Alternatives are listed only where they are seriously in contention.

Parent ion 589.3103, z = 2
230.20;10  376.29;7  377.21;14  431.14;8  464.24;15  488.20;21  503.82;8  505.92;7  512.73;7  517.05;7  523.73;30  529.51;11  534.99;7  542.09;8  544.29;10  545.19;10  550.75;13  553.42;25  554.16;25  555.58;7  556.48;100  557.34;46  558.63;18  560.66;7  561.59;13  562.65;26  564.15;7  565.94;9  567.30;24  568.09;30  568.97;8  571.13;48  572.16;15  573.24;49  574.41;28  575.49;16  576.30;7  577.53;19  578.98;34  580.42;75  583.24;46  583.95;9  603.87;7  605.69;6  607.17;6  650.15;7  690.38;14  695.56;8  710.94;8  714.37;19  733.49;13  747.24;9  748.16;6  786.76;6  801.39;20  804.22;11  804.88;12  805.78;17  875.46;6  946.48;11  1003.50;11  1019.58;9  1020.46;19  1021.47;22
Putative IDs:
- [TMT6plex]-FSPENAAGR (very strong)
PTMs: a TMT 6/10/11-plex tag on the N-terminus; Precursor mass error: -2.5 ppm; Bond coverage: 7 of 8; Organism: Rattus norvegicus
Explained peaks: b1 = 377.21, b2 = 464.24, y5 = 488.20, parent-H2O++ = 580.42, b4 = 690.38, y7 = 714.37, y8 = 801.39, b5 = 804.22, b6 = 875.46, b7 = 946.48, b8 = 1003.50

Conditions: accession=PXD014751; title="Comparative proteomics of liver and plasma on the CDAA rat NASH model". The sample was prepared from Rattus norvegicus. Sample conditions: strain: Han Wistar (RjHan:WI); time: 12 weeks on diet; diet: CDAA and CSAA animals mixed in one TMT plex. The digest was prepared with trypsin. Note that the data were acquired on Orbitrap Fusion Lumos with CID fragmentation. MS2 resolution: low (0.5 m/z tolerance).